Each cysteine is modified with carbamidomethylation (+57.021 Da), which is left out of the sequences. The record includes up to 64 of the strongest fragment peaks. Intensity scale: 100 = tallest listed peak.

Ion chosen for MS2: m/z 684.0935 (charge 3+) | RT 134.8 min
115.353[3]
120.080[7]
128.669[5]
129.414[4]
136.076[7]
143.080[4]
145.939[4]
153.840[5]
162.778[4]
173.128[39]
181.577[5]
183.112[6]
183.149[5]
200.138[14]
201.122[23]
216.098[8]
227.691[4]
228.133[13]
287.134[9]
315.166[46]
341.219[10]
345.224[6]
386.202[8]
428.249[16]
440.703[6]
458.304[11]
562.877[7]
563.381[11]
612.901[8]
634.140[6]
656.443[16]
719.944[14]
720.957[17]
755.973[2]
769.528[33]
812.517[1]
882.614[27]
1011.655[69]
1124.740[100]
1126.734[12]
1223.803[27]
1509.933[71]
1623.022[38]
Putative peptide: SLNLLASQVLEIIK(but)IVAR
ID confidence: good
Other contenders: n/a
Modifications: butyrylation on K14
Formula: C94H168N24O26
Share of listed intensity explained: 84%
Bonds covered: 13 of 17
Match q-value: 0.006
Observed mass: 2049.259 Da
Stretches of unproven order: S1-L2, S7-Q8, V16-R18
Interpreted peaks: y3 = 345.224, y4 = 458.304, y5 = 656.443, y6 = 769.528, y7 = 882.614, y8 = 1011.655, y9 = 1124.740, y9(2+) = 562.877, y10 = 1223.803, y12(2+) = 719.944, y13 = 1509.933, y14 = 1623.022, b2 = 201.122, b3 = 315.166, b4 = 428.249, b2-H2O = 183.112, a2 = 173.128, internal LN-CO = 200.138, internal SQ = 216.098, internal LN = 228.133, internal ASQ = 287.134, internal LNL = 341.219, internal ASQV = 386.202

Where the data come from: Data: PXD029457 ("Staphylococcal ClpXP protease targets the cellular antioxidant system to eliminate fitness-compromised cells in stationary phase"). Sample from Staphylococcus aureus. Protease used: trypsin. Data acquired on Orbitrap Fusion Lumos.